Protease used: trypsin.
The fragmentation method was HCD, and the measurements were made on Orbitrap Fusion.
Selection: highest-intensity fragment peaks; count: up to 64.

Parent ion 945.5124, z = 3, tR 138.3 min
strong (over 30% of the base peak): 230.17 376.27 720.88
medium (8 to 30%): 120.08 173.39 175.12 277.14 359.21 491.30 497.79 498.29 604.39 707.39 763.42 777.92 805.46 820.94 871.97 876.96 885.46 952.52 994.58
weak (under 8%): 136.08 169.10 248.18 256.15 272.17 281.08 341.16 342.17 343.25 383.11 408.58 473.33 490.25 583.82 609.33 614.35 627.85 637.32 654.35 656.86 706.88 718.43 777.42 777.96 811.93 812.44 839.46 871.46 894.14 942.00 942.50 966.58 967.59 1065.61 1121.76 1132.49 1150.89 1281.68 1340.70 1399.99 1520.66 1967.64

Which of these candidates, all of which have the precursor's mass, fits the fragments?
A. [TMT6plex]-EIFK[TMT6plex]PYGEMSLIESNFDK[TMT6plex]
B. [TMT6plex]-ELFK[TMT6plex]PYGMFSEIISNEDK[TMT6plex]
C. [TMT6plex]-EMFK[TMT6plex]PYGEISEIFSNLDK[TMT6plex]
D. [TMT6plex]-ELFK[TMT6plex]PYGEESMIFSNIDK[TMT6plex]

C ([TMT6plex]-EMFK[TMT6plex]PYGEISEIFSNLDK[TMT6plex]). Matched b and y ions: 7 for A, 3 for B, 19 for C and 10 for D.

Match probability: 0.99
Assignments: imm F 120.08, imm Y 136.08, whole tag 230.17, b1 359.21, y1 376.27, b2 490.25, y2 491.30, b4++ 497.79, b4++ 13C 498.29, y3 604.39, a3 609.33, b6++ 627.85, b3 637.32, y4 718.43, b8++ 720.88, b9++ 777.42, y5 805.46, b10-H2O++ 811.93, b10-H2O++ 13C 812.44, b10++ 820.94, b11++ 885.46, b12++ 942.00, b12++ 13C 942.50, y6 952.52, a4 966.58, a4 13C 967.59, b4 994.58, y7 1065.61, y9 1281.68